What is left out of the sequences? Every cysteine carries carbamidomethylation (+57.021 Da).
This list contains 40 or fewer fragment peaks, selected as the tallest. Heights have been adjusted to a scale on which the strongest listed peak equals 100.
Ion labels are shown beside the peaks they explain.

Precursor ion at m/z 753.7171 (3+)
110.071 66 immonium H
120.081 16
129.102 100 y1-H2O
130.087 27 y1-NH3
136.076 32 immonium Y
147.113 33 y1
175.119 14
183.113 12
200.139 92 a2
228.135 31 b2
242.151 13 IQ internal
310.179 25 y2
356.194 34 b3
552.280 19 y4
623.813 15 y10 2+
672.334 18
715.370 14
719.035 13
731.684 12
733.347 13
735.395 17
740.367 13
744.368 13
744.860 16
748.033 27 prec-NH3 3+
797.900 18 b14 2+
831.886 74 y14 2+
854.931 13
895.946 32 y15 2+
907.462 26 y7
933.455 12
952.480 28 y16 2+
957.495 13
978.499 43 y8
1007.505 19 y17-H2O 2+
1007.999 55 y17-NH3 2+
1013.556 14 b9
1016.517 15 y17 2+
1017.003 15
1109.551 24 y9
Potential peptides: {"NIQIKPMSTHMANQINQYK": "99%"}
Modifications: none
Molecular formula: C97H159N29O29S2
Error: -0.2 ppm
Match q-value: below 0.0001
Order not fixed by the main ion series: N1-I2, P6-T9, N13-Q14, N16-Q17

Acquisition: Species in the dataset: Homo sapiens and Mus musculus. Conditions of this sample: strain: C57BL/6; material: cerebellum; genotype: wild type; extract: whole tissue lysate (8 M urea); method: Orbitrap Exploris 480. The proteins were cleaved with trypsin. MS2 fragmentation method: HCD.